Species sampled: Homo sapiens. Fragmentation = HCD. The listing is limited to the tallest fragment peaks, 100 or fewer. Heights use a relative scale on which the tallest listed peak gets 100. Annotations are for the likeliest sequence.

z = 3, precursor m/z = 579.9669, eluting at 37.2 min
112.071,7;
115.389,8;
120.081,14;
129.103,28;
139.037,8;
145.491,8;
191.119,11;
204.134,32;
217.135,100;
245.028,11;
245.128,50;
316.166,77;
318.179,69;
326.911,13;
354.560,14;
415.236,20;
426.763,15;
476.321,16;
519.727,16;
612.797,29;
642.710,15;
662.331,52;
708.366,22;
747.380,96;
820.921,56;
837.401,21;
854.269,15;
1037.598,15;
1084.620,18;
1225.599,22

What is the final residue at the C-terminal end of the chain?
K, lysine.

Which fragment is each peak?
  204.134 y2 +GK
  318.179 y3 +N
  708.366 y6 +YQV
  837.401 y7 +E
  612.797 y11(2+)
  662.331 y12(2+) +V
  747.380 y14(2+) +AV
  820.921 y15(2+) +F
  245.128 b2 +PF
  316.166 b3 +A
  415.236 b4 +V
  129.103 y1-H2O
  217.135 a2
  120.081 imm(F)

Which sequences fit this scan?
PFAVVGSDKEYQVNGK 99%

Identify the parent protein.
Neuronal-specific septin-3 (SEPTIN3, Q9UH03), residues 260 to 275.

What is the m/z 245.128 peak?
The peak at m/z 245.128 is b2: the first 2 residues (PF), charge 1+.

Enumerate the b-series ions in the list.
b2, b3 and b4.